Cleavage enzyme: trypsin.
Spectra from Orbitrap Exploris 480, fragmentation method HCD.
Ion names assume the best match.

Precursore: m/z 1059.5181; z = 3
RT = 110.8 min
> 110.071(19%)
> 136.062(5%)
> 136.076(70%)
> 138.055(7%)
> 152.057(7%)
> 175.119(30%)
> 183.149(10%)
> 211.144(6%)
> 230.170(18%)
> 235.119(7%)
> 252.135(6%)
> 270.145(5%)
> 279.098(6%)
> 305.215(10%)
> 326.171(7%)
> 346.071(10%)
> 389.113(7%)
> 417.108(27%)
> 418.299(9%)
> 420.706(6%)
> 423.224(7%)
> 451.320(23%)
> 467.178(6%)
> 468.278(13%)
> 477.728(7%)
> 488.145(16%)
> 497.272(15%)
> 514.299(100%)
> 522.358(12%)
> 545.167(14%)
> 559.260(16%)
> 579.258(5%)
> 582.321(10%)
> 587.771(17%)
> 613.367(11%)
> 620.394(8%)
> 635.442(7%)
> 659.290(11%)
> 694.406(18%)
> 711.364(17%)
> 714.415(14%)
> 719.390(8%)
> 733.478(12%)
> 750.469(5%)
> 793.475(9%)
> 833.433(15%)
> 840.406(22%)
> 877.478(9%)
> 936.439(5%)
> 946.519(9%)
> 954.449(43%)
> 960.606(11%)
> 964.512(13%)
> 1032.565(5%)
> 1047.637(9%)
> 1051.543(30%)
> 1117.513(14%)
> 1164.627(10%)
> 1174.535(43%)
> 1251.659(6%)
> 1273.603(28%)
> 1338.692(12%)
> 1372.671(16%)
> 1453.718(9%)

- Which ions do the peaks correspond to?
  136.076 -> imm(Y) | 175.119 -> y1 | 183.149 -> internal PL-CO | 211.144 -> internal PL | 279.098 -> internal YD | 305.215 -> whole tag | 467.178 -> internal STYD | 468.278 -> b1 | 497.272 -> y4-NH3 | 514.299 -> y4 | 582.321 -> b2 | 613.367 -> y5 | 711.364 -> b3 | 714.415 -> y6 | 840.406 -> b4 | 877.478 -> y7 | 936.439 -> b5-H2O | 954.449 -> b5 | 964.512 -> y8 | 1051.543 -> y9 | 1117.513 -> b6 | 1164.627 -> y10 | 1174.535 -> b7 | 1251.659 -> y11 | 1273.603 -> b8 | 1338.692 -> y12 | 1372.671 -> b9 | 1453.718 -> y13

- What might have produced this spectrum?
  1) [TMTpro]-YNEENYGVVSTYDSSLSSYTVPLER (90%)